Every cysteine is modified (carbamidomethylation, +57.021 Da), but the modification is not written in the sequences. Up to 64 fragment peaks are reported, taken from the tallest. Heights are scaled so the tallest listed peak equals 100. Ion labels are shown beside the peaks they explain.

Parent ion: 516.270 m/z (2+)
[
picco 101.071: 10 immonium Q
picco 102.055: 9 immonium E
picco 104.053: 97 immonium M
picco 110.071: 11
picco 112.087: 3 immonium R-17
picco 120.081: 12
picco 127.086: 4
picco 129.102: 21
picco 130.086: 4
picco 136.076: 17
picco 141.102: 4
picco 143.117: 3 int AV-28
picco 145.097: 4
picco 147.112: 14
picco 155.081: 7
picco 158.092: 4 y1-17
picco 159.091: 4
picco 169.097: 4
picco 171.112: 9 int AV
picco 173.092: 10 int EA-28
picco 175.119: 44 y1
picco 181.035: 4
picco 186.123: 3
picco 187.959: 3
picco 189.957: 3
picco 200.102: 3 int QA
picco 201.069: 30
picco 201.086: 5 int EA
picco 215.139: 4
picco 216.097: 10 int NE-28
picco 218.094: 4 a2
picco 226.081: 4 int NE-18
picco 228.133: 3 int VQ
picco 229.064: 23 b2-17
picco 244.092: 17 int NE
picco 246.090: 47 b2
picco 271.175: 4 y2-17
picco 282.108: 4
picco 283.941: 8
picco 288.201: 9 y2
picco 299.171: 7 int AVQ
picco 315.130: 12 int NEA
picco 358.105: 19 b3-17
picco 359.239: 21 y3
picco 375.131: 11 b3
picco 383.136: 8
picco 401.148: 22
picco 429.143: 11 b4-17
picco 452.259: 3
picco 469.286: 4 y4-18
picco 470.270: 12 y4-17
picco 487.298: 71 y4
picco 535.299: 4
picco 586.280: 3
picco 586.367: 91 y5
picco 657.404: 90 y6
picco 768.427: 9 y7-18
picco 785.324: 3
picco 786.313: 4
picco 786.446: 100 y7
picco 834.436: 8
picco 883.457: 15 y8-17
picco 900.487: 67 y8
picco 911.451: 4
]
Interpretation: MNEAVQALR - 0.99
PTMs: none
Molecular formula: C42H74N14O14S
Theoretical neutral mass: 1030.5230 Da
Protein's organism: Homo sapiens
Observed mass: 1030.525 Da
Stretches of unproven order: none

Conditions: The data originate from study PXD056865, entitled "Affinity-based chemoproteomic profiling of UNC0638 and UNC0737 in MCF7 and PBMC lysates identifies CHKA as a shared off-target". Taxonomy: Homo sapiens. Sample details: strain: peripheral blood mononuclear cells; material: whole cell lysate; extract: affinity pull-down on immobilised UNC0965 (biotinylated UNC0638). Protease for the digest: trypsin. Source instrument: Q Exactive. The peak lists were processed by MaxQuant, which moves fragments of known charge to their 1+ m/z.